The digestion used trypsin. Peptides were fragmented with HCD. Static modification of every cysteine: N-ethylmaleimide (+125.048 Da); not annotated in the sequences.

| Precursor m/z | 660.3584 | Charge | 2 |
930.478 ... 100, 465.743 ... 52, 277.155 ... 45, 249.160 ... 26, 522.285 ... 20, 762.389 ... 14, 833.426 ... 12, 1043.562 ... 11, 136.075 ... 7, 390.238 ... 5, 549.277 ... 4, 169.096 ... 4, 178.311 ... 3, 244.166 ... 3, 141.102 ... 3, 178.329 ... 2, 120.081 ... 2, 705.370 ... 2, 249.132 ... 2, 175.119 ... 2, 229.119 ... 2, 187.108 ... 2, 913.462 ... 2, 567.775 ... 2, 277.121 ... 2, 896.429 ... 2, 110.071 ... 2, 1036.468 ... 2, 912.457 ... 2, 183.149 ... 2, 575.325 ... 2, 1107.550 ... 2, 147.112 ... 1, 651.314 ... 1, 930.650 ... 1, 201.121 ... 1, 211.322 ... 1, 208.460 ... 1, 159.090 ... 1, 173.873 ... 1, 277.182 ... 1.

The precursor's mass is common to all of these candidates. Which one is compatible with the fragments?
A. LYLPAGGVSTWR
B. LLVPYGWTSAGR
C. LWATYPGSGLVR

LYLPAGGVSTWR, candidate A.

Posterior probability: 99%
Interpreted peaks: y9 at 930.48, y9^2 at 465.74, b2 at 277.16, a2 at 249.16, y10^2 at 522.29, y7 at 762.39, y8 at 833.43, y10 at 1043.56, Imm-Y at 136.08, b3 at 390.24, y4 at 549.28, internal PA at 169.10, internal PA-28 at 141.10, y6 at 705.37, y1 at 175.12, internal VS at 187.11, Imm-W at 159.09